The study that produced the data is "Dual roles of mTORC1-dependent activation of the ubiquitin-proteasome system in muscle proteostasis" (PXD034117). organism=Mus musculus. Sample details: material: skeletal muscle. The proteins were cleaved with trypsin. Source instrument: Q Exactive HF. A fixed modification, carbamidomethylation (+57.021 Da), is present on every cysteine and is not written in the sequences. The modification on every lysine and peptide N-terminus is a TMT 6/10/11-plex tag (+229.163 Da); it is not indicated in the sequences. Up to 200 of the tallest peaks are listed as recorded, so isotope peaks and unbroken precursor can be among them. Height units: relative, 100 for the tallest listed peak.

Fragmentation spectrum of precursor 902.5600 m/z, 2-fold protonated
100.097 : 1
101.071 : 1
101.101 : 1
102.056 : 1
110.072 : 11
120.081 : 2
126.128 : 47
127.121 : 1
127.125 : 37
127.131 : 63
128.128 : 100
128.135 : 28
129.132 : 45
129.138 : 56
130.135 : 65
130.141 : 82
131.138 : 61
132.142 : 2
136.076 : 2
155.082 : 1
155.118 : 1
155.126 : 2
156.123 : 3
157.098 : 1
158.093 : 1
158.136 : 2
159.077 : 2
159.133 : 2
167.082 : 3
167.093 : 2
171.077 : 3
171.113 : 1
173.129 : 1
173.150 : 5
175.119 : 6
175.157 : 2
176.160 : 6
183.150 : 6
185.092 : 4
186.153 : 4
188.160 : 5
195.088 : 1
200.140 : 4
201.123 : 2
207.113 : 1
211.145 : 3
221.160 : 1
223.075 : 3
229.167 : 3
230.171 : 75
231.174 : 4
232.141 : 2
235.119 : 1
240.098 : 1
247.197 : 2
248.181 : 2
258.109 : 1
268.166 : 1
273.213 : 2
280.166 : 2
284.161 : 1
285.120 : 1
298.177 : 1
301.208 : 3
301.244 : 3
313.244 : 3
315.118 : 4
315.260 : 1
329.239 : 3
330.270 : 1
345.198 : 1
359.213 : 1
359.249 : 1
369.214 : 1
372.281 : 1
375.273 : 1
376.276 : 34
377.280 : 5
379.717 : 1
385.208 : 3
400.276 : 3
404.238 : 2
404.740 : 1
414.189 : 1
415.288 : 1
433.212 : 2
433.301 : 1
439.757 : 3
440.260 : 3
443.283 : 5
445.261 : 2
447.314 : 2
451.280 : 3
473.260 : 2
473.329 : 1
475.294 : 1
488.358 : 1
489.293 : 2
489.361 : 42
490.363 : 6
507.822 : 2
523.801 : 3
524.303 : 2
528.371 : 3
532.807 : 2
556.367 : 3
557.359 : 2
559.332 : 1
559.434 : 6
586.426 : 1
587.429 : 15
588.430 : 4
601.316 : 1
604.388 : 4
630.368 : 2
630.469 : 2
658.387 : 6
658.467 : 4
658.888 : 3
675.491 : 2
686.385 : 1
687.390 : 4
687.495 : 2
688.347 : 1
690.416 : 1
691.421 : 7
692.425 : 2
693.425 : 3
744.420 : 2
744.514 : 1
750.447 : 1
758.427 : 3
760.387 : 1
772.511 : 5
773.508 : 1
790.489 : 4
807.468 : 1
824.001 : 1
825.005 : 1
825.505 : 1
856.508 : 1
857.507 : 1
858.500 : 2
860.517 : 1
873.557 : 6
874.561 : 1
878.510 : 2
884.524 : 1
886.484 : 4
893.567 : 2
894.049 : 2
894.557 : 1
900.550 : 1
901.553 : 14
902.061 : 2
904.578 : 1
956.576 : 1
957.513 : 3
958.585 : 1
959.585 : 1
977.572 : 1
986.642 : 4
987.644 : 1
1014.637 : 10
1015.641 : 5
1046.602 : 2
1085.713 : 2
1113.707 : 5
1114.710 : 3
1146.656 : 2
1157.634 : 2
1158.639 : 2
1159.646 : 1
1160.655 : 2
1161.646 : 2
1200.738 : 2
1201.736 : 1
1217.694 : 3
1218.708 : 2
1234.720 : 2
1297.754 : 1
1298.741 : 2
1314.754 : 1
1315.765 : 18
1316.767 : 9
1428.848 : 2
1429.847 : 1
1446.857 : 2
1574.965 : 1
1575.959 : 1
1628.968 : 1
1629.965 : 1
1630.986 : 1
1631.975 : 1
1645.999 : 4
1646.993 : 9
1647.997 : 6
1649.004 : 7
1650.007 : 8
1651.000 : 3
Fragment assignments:
y1	376.276
y2	489.361
y3	604.388
y4	691.421
y5	790.489
y8	1146.656
y9	1217.694
b1	587.429
b2	658.467
b3	772.511
b5	1014.637
b5^2	507.822
b6	1113.707
b6^2	557.359
b7	1200.738
b8	1315.765
b8^2	658.387
b9	1428.848
y1-NH3	359.249
y6-H2O^2	443.283
b4-NH3	884.524
b8-H2O	1297.754
b8-NH3	1298.741
a1	559.434
a2	630.469
a3	744.514
a5	986.642
a6	1085.713
precursor-NH3^2	894.049
imm(E)	102.056
whole tag	230.171
reporter ion	126.128
reporter ion	127.121
reporter ion	127.125
reporter ion	127.131
reporter ion	128.128
reporter ion	128.135
reporter ion	129.132
reporter ion	129.138
reporter ion	130.135
reporter ion	130.141
reporter ion	131.138
reporter ion M+1	132.142
whole tag M+1	231.174
y1 M+1	377.280
y2 M+1	490.363
b1 M+1	588.430
b8^2 M+1	658.888
y4 M+1	692.425
b3 M+1	773.508
precursor-NH3^2 M+1	894.557
a5 M+1	987.644
b5 M+1	1015.641
b6 M+1	1114.710
b7 M+1	1201.736
b8 M+1	1316.767
b9 M+1	1429.847
Sequence: KANELVSDIK 0.90
Source protein: Nebulin-related-anchoring protein (Nrap, Q80XB4)
Position in protein: 321-330
Organism: Mus musculus